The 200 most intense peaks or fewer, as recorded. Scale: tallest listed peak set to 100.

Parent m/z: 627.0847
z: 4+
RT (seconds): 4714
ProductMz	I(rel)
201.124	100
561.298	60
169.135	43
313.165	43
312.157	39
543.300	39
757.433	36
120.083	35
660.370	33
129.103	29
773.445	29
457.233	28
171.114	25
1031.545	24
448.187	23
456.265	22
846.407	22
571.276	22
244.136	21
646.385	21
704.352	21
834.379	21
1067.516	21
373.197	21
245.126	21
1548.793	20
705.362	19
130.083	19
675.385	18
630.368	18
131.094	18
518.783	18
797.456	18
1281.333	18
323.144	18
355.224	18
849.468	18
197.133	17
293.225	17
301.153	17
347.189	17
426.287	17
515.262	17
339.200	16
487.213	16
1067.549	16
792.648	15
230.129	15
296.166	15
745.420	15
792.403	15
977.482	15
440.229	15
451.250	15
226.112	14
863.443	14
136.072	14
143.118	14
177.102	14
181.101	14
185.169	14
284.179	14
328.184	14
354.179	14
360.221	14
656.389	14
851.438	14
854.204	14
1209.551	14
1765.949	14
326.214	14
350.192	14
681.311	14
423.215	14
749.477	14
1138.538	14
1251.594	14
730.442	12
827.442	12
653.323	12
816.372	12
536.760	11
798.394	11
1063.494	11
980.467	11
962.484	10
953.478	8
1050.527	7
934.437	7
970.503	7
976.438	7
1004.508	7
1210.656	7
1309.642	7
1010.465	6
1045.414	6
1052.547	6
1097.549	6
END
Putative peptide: FGDKIVLPVDLVAASEFNKDAEK
Assignment confidence: probable, 90%
PTMs: none
Monoisotopic mass: 2504.3163 Da
Precursor mass error: -2.6 ppm
Backbone bonds with an ion: 10 of 22
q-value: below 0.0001
Source protein: Phosphoglycerate kinase (pgk, Q01655)
Measured neutral mass: 2504.310 Da
Order not fixed by the main ion series: F1-I5, P8-V12, N18-D20, A21-K23
Assigned peaks: 347.19 y3 +AEK, 704.35 y6 +NKD, 851.44 y7 +F, 980.47 y8 +E, 1067.52 y9 +S, 1138.54 y10 +A, 1209.55 y11 +A, 561.30 b5, 660.37 b6 +V, 773.45 b7 +L, 129.10 y1-H2O, 130.08 y1-NH3, 834.38 y7-NH3, 543.30 b5-H2O, 675.39 b13-H2O^2+, 177.10 a2, 120.08 immonium F, 705.36 y6 isotope

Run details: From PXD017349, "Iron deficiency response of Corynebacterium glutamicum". The origin of the sample is Corynebacterium glutamicum ATCC 13032. Recorded for this sample: strain: ATCC 13032; genotype: wild type; material: cells; medium: glucose minimal medium; time: late exponential phase; treatment: regular iron; dose: 36 µM iron. Protease used: trypsin. Instrument of acquisition: TripleTOF 6600.